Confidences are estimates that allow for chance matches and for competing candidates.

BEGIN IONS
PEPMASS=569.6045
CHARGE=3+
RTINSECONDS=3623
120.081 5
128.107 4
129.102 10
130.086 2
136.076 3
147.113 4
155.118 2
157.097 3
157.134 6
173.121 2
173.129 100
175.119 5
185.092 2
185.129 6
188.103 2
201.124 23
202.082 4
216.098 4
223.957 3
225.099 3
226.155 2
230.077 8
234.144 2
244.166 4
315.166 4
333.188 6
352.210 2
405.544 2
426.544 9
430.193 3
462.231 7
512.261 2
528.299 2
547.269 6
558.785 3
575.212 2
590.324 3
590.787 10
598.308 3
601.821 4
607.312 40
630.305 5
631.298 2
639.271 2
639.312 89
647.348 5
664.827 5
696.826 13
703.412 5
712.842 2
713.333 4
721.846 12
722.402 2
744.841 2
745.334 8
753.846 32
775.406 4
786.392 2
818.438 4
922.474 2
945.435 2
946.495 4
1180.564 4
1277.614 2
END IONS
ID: SINDPSM(ox)QDLKESAR
P(correct): 0.99
Runners-up: none in contention
Molecular formula: C68H115N21O28S; Calculated mass: 1705.7941 Da; Cleavages seen: 12 of 14; Order not fixed by the main ion series: S1-I2, S13-A14
Peak identities: 175.119 = y1, 333.188 = y3, 462.231 = y4, 590.324 = y5, 703.412 = y6, 352.210 = y6 2+, 818.438 = y7, 946.495 = y8, 547.269 = y9 2+, 1180.564 = y10, 590.787 = y10 2+, 1277.614 = y11, 639.312 = y11 2+, 696.826 = y12 2+, 753.846 = y13 2+, 201.124 = b2, 315.166 = b3, 430.193 = b4, 558.785 = y10-CH4SO 2+, 607.312 = y11-CH4SO 2+, 630.305 = y11-H2O 2+, 664.827 = y12-CH4SO 2+, 721.846 = y13-CH4SO 2+, 744.841 = y13-H2O 2+, 745.334 = y13-NH3 2+, 173.129 = a2, 157.097 = internal-PS-CO, 185.092 = internal-PS, 202.082 = internal-ND-CO, 230.077 = internal-ND, 575.212 = internal-PSM(ox)QD

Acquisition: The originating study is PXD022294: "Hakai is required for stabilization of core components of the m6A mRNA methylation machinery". Sample source (organism): Drosophila melanogaster. Recorded for this sample: strain: S2R+; material: cells; genotype: control knockdown (lacZ dsRNA). Protease used: trypsin. Spectra were acquired by HCD fragmentation; the instrument was Q Exactive Plus.